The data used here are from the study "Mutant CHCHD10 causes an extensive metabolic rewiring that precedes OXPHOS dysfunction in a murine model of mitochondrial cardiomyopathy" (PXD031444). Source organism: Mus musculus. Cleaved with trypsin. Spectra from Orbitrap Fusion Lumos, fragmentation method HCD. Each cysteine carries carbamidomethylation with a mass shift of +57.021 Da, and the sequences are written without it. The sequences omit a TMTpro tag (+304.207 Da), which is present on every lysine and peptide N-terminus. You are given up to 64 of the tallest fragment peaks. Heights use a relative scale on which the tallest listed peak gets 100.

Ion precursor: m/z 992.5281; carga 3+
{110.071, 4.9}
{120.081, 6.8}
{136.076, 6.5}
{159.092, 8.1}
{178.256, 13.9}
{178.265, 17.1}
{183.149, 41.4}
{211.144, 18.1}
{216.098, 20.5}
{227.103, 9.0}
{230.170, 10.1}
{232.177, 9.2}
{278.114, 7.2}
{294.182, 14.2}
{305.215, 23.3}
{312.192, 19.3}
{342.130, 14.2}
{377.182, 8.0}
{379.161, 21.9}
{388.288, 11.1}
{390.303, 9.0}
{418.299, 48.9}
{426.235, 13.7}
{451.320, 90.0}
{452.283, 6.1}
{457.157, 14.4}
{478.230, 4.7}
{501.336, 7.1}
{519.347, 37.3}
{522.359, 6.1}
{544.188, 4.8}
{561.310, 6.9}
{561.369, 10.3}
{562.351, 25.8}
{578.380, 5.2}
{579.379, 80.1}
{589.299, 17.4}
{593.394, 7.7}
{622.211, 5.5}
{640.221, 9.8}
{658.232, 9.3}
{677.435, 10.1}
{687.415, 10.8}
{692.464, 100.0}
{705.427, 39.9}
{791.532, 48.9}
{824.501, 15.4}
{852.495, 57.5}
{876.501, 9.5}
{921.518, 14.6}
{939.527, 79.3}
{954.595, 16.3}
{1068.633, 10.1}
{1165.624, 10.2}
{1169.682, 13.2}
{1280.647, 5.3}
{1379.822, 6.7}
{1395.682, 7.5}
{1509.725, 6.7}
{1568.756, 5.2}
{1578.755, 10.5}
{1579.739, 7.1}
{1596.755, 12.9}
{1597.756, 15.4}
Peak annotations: 451.320 = y1 +K | 579.379 = y2 +Q | 692.464 = y3 +I | 791.532 = y4 +V | 954.595 = y5 +Y | 1068.633 = y6 +N | 1169.682 = y7 +T | 1379.822 = y9 +PI | 418.299 = b1 +L | 519.347 = b2 +T | 705.427 = b3 +W | 852.495 = b4 +F | 939.527 = b5 +S | 1165.624 = b7 +PE | 1280.647 = b8 +D | 1395.682 = b9 +D | 1509.725 = b11 +GG | 1596.755 = b12 +S | 561.369 = y2-H2O | 562.351 = y2-NH3 | 501.336 = b2-H2O | 687.415 = b3-H2O | 921.518 = b5-H2O | 1578.755 = b12-H2O | 390.303 = a1 | 677.435 = a3 | 824.501 = a4 | 1568.756 = a12 | 183.149 = int PI-CO | 211.144 = int PI | 216.098 = int TN | 227.103 = int PE | 278.114 = int NY | 294.182 = int PIT-H2O | 312.192 = int PIT | 342.130 = int PED | 377.182 = int NYV | 379.161 = int TNY | 426.235 = int PITN | 457.157 = int PEDD | 478.230 = int TNYV | 589.299 = int PITNY | 120.081 = imm(F) | 136.076 = imm(Y) | 159.092 = imm(W) | 305.215 = tag ion | 1597.756 = b12 isotope
Potential peptides:
- LTWFSPEDDGGSPITNYVIQK | almost certain
Modifications: only the fixed ones; Theoretical neutral mass: 2974.5573 Da; Error: +1.7 ppm; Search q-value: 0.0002; Source protein: Titin (Ttn, A2ASS6); Protein positions: 18424-18444; Neutral mass: 2974.562 Da; Stretches of unproven order: P6-E7, P13-I14